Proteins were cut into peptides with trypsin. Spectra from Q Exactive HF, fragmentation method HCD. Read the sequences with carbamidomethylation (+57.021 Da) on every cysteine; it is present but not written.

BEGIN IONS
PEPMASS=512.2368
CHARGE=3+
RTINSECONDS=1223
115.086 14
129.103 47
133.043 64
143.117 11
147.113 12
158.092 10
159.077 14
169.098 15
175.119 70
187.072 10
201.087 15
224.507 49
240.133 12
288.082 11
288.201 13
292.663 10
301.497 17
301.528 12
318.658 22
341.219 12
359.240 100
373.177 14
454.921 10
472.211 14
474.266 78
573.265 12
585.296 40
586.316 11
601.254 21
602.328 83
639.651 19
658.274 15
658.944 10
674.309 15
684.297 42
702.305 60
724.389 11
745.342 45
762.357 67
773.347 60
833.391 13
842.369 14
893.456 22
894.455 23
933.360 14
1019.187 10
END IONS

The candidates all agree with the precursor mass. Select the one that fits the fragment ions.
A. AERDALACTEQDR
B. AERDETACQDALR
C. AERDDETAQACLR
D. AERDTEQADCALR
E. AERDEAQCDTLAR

B, AERDETACQDALR. Matching b and y ions: 3 for A, 13 for B, 4 for C, 8 for D and 5 for E.

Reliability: firm
Ions assigned:
ion	m/z
immonium C(cam)	133.043
y1-NH3	158.092
internal-DA-CO	159.077
y1	175.119
internal-DA	187.072
b2	201.087
y2	288.201
y5-H2O 2+	292.663
y3	359.240
b4	472.211
y4	474.266
a5	573.265
y5-NH3	585.296
b5	601.254
y5	602.328
a6	674.309
b6-H2O	684.297
b6	702.305
y6-NH3	745.342
y6	762.357
b7	773.347
y7	833.391
b8	933.360